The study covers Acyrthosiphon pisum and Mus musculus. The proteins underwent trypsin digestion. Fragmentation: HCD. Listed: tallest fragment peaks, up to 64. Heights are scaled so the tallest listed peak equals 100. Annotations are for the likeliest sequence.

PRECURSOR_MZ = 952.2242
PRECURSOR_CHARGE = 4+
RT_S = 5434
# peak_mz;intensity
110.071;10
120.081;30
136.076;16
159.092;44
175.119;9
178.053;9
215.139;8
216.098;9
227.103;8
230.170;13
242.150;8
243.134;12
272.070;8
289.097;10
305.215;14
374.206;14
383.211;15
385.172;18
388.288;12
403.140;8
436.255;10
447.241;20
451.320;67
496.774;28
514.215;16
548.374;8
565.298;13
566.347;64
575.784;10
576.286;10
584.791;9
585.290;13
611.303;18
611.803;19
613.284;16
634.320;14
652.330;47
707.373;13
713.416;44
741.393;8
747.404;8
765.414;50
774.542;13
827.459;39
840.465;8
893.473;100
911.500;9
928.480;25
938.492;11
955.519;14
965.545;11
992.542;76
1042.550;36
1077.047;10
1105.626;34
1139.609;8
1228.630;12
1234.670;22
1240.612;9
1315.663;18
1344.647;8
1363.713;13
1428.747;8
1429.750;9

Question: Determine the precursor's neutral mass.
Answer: Neutral mass = 4 × (m/z − 1.00728) = 3804.868 Da.

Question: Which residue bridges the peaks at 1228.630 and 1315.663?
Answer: gap=87.033; residue=serine (S); residue mass=87.032

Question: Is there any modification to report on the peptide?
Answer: Reportable modification: yes; a TMTpro tag on the N-terminus, carbamidomethylation on C10 and a TMTpro tag on K27.

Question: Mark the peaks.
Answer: [(120.081, "F immonium"), (159.092, "W immonium"), (215.139, "LE-CO internal"), (216.098, "SQ internal"), (242.150, "IQ internal"), (243.134, "LE internal"), (289.097, "C[+57.0215]Q internal"), (305.215, "tag ion"), (385.172, "PTAD internal"), (403.140, "C[+57.0215]QN internal"), (436.255, "b1"), (451.320, "y1"), (514.215, "PTADE internal"), (565.298, "b2"), (566.347, "y2"), (613.284, "PTADEV internal"), (634.320, "b3-H2O"), (652.330, "b3"), (713.416, "y3"), (747.404, "b4-H2O"), (765.414, "b4"), (827.459, "y4"), (893.473, "b5"), (938.492, "y5-NH3"), (955.519, "y5"), (992.542, "b6"), (1042.550, "y6"), (1105.626, "b7"), (1228.630, "y7"), (1234.670, "b8"), (1315.663, "y8"), (1363.713, "b9"), (1428.747, "y9"), (1429.750, "y9 iso1")]

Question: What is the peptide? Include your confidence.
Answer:
1) [+304.2071]-MESIQVLEEC[+57.0215]QNPTADEVLSWSQNFDK[+304.2071], confident

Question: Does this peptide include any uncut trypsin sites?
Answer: Zero missed sites.

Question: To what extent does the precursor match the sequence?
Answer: Theoretical m/z 952.2191; mass error +5.4 ppm.

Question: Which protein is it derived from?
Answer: Regulator of G-protein signaling 17 (Rgs17, Q9QZB0, Mus musculus), residues 61 to 87.